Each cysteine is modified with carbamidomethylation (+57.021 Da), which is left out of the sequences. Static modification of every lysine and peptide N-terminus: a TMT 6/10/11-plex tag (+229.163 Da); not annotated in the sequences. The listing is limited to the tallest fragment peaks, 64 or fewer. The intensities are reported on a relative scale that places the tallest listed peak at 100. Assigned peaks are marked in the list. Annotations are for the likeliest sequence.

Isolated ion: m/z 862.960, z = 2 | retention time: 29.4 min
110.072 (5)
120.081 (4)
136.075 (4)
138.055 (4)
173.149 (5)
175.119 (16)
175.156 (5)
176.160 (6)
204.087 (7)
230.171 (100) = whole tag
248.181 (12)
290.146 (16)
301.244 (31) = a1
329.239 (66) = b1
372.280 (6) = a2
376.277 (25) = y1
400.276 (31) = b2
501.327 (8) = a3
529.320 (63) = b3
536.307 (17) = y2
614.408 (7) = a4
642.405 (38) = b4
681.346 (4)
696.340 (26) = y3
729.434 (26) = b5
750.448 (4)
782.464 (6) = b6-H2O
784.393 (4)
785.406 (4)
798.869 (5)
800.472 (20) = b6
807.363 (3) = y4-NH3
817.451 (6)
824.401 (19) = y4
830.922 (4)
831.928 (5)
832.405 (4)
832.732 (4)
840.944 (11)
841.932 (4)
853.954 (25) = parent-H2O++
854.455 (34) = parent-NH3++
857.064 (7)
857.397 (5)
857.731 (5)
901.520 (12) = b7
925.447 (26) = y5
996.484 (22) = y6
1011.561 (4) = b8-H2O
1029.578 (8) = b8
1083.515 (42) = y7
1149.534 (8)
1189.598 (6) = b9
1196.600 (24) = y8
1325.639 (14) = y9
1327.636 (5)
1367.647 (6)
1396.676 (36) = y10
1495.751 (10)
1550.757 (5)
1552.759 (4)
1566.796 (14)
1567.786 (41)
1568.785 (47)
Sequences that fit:
* VAELSATQCCK [99%]
Modified residues: only the fixed ones
Formula: C66[13C]8H127N17[15N]2O23S2
Monoisotopic mass: 1723.9003 Da
Bond coverage: 10 of 10
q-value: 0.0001
Residues the ladder does not order: none

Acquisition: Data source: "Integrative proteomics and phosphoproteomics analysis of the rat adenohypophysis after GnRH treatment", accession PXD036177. The sample is from Rattus norvegicus. Sample conditions: material: adenohypophysis; multiplexed conditions: negative control and GnRH (gonadorelin) treated. Digest: trypsin. Acquired on Q Exactive HF with HCD.